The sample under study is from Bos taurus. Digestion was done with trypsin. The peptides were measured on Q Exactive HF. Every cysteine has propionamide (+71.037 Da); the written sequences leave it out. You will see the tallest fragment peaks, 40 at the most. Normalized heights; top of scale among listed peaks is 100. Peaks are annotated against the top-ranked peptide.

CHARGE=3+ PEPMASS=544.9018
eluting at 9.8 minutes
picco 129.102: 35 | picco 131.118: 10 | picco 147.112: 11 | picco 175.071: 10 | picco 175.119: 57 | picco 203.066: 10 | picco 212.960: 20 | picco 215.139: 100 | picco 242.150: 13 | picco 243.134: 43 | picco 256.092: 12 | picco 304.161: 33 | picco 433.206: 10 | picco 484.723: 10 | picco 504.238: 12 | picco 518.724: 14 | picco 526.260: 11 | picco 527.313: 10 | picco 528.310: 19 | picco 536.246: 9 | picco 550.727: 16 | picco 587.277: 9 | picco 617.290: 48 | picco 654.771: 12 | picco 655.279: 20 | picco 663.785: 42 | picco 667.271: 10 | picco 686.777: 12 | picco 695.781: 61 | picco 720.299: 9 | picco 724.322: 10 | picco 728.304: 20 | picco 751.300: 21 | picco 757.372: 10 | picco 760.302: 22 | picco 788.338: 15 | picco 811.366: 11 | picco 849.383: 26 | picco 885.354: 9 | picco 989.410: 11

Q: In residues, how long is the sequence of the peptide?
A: The peptide has 14 residues.

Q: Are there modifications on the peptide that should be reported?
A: Yes. Modification(s): oxidation on M10.

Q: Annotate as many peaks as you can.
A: a2 215.139 | y12^2 695.781 | y1 175.119 | b2 243.134 | y12-CH4SO^2 663.785 | y2 304.161 | y13^2 760.302 | y13-H2O^2 751.300 | y13-CH4SO^2 728.304 | y9-NH3^2 550.727 | y6 788.338 | y4 504.238 | y12-H2O^2 686.777 | y8 989.410 | y7-CH4SO 811.366 | y3 433.206 | y11^2 667.271 | y5-CH4SO 587.277

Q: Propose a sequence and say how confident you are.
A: LEGSEQNSHM[Oxidation]AEER (0.99)

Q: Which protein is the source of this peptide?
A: Na(+)/H(+) exchange regulatory cofactor NHE-RF3 (PDZK1, Q3T0X8), residues 488 to 501.

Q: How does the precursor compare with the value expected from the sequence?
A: The calculated m/z comes out at 544.9021, for an error of -0.6 ppm.